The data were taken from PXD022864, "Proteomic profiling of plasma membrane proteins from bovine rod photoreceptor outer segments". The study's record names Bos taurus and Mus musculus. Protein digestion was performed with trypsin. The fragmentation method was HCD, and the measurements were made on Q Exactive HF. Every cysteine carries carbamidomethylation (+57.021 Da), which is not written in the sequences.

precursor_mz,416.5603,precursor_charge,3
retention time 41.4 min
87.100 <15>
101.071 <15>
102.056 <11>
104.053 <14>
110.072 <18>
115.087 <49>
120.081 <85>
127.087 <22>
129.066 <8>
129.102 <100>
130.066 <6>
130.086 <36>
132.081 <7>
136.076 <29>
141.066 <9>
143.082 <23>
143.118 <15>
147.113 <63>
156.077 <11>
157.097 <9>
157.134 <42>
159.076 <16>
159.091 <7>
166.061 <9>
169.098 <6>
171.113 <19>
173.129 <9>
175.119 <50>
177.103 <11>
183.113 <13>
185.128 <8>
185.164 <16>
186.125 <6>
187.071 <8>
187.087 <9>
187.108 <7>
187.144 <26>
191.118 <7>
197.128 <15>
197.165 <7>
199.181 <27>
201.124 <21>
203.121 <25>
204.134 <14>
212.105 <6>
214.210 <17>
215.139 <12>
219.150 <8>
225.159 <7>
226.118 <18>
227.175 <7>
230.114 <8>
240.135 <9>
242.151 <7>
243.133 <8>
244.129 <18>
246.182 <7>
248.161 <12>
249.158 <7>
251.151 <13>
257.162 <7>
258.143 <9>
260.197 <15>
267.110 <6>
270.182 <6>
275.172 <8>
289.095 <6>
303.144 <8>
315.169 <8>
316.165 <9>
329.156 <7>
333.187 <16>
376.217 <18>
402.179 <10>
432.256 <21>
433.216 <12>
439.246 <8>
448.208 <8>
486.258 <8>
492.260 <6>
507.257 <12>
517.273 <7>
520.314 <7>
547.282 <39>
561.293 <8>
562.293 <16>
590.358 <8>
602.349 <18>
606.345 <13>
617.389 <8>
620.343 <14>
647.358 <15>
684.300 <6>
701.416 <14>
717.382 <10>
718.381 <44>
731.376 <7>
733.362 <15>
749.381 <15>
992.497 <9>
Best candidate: AALDKELMTQK
Probability correct: 99%
Matched intensity: 27% | Cleavages seen: 9 of 10 | Taxon: Mus musculus | Observed mass: 1246.659 Da | Residues the ladder does not order: none
Peaks accounted for:
y(1) 147.113
y(2) 275.172
y(3) 376.217
y(4) 507.257
y(5) 620.343
y(6) 749.381
y(7)^2 439.246
y(8) 992.497
b(2) 143.082
y(1)-H2O 129.102
y(1)-NH3 130.086
y(2)-H2O 257.162
y(2)-NH3 258.143
y(6)-H2O 731.376
a(2) 115.087
Q immonium 101.071
E immonium 102.056
M immonium 104.053